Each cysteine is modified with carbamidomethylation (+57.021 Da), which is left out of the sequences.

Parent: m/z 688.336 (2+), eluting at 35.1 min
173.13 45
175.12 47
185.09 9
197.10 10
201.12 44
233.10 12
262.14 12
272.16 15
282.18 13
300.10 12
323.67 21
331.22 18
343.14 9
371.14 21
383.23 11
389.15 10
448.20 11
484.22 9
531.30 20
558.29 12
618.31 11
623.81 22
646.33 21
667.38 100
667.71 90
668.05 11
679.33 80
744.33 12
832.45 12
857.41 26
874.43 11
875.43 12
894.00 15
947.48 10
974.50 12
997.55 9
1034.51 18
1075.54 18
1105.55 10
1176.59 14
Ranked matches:
#1 EMGALLDDAERR: 99%
PTMs: none
Theoretical neutral mass: 1374.6562 Da
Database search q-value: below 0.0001
Protein match: Glycosyl transferase (FRAAL1253, Q0RRA6)
Protein's organism: Frankia alni
Residues whose order the peaks leave open: G3-A4, L6-D7, A9-E10
Explained peaks: [(679.33, "p-H2O^2"), (175.12, "y1"), (857.41, "y7-NH3"), (623.81, "y11^2"), (371.14, "b4-H2O"), (646.33, "y5"), (531.30, "y4"), (331.22, "y2"), (744.33, "y6-NH3"), (558.29, "y10^2"), (300.10, "b3-H2O"), (875.43, "y7+i"), (233.10, "a2"), (874.43, "y7"), (389.15, "b4"), (484.22, "b5-H2O")]

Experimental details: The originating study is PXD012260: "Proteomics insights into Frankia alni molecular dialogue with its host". The sample was obtained from Frankia alni ACN14a. The sample: strain: ACN14a. Digestion was done with trypsin. The instrument in this experiment was Q Exactive.